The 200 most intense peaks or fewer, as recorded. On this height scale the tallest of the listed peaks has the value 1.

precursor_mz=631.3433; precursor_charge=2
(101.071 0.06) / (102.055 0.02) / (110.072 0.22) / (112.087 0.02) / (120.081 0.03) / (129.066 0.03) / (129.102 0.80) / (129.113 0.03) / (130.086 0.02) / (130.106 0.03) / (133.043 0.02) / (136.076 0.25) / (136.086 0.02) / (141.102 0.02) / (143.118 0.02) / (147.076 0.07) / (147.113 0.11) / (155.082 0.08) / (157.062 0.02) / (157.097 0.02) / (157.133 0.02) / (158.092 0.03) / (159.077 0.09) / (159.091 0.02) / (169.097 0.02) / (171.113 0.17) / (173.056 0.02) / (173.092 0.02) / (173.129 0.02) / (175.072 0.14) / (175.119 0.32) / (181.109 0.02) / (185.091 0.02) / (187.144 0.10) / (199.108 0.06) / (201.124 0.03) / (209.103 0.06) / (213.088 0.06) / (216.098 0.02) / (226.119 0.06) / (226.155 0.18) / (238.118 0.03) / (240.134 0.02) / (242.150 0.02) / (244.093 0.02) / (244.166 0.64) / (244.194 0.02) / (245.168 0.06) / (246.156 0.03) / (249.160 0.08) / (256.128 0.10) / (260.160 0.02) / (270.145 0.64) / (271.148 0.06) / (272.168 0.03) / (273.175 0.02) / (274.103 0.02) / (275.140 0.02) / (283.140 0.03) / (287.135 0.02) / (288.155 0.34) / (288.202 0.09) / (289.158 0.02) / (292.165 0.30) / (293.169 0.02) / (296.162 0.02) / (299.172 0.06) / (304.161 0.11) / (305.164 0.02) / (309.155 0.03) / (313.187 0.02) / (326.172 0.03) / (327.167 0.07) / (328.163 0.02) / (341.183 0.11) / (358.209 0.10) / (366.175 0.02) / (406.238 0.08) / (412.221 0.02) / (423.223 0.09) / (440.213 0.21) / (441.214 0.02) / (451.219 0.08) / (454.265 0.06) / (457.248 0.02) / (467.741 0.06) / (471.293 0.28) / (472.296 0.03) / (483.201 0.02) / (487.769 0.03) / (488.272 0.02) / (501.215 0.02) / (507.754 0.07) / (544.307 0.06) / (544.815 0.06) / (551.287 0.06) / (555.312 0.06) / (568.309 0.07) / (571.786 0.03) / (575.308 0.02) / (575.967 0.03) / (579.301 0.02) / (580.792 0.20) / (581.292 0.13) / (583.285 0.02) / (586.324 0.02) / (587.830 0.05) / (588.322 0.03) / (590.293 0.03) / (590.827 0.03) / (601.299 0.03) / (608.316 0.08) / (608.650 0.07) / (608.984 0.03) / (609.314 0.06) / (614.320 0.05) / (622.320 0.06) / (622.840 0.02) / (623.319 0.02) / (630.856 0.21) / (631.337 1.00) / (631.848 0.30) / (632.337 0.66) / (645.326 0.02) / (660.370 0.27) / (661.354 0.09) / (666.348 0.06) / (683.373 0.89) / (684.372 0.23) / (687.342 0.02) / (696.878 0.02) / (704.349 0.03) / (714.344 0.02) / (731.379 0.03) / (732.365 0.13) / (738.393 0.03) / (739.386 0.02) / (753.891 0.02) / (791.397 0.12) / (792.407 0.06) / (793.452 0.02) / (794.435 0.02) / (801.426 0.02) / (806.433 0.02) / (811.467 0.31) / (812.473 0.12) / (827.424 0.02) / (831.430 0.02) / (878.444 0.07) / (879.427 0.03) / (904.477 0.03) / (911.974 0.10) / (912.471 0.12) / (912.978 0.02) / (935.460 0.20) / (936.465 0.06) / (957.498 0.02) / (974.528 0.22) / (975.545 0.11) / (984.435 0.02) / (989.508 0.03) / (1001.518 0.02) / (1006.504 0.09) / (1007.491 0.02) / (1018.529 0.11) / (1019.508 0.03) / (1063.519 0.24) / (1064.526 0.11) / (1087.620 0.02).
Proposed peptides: {"SSLYKPDLNPK": "near certain, 99%"}
PTMs: none
Monoisotopic mass: 1260.6714 Da
Precursor error: +0.5 ppm
Protein match: GH26 domain-containing protein (FRAAL1792, Q0RPT5)
Location: 306-316
Species: Frankia alni
Residues whose order the peaks leave open: none
Marked peaks: 147.113 is y1 | 244.166 is y2 | 358.209 is y3 | 471.293 is y4 | 586.324 is y5 | 683.373 is y6 | 811.467 is y7 | 406.238 is y7++ | 974.528 is y8 | 487.769 is y8++ | 1087.620 is y9 | 544.307 is y9++ | 587.830 is y10++ | 175.072 is b2 | 288.155 is b3 | 451.219 is b4 | 791.397 is b7 | 904.477 is b8 | 1018.529 is b9 | 129.102 is y1-H2O | 130.086 is y1-NH3 | 226.155 is y2-H2O | 341.183 is y3-NH3 | 454.265 is y4-NH3 | 568.309 is y5-H2O | 666.348 is y6-NH3 | 793.452 is y7-H2O | 794.435 is y7-NH3 | 957.498 is y8-NH3 | 157.062 is b2-H2O | 270.145 is b3-H2O | 147.076 is a2 | 260.160 is a3 | 423.223 is a4 | 173.129 is internal SL-CO | 185.091 is internal PD-CO | 201.124 is internal SL | 213.088 is internal PD | 292.165 is internal YK | 326.172 is internal PDL | 440.213 is internal PDLN | 136.076 is Imm-Y | 130.106 is y1-H2O isotope | 245.168 is y2 isotope | 271.148 is b3-H2O isotope | 289.158 is b3 isotope | 293.169 is internal YK isotope | 441.214 is internal PDLN isotope | 472.296 is y4 isotope | 488.272 is y8++ isotope | 684.372 is y6 isotope | 792.407 is b7 isotope | 812.473 is y7 isotope
Looks chimeric with: TPGAGSMPTSVTR, 2+, precursor 631.31. Ions: 175.119 is y1 | 199.108 is b2 | 256.128 is b3 | 327.167 is b4 | 660.370 is y6 | 878.444 is y8 | 935.460 is y9 | 1006.504 is y10 | 1063.519 is y11

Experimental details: The sample comes from Frankia alni ACN14a. Sample details: strain: ACN14a. The digestion used trypsin. Instrument: Q Exactive.